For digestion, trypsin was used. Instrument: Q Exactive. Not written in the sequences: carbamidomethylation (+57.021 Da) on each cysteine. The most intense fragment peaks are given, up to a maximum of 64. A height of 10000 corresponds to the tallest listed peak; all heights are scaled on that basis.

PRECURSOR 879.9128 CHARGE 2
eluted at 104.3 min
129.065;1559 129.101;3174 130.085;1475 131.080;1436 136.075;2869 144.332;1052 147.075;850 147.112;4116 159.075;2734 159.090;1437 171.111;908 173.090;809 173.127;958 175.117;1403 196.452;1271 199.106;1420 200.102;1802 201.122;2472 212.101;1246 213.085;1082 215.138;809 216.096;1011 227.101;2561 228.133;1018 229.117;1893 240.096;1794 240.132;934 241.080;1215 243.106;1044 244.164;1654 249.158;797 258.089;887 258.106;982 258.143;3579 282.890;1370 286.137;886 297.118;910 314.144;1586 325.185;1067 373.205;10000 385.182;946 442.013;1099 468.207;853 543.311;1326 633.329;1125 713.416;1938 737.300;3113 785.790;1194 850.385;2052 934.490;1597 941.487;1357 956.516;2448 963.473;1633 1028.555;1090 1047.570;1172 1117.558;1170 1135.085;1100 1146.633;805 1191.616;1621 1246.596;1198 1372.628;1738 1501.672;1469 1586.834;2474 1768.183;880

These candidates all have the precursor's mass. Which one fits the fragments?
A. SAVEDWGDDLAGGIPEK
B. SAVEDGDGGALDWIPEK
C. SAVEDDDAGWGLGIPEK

Select C (SAVEDDDAGWGLGIPEK).

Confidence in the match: 0.99
Annotated peaks:
129.101 y1-H2O+
130.085 y1-NH3+
131.080 a2+
147.112 y1+
159.075 b2+
159.090 immonium W
228.133 int(GLG)
240.132 b3-H2O+
258.143 b3+
373.205 y3+
543.311 y5+
713.416 y7+
956.516 y9+
1372.628 y13+
1501.672 y14+
Another precursor seems to contribute: AQNAPCVTECVEAGNALLGCNMQK (3+), giving b2+ 200.102, b3+ 314.144, b4+ 385.182, y6+ 737.300, y7+ 850.385, y8+ 963.473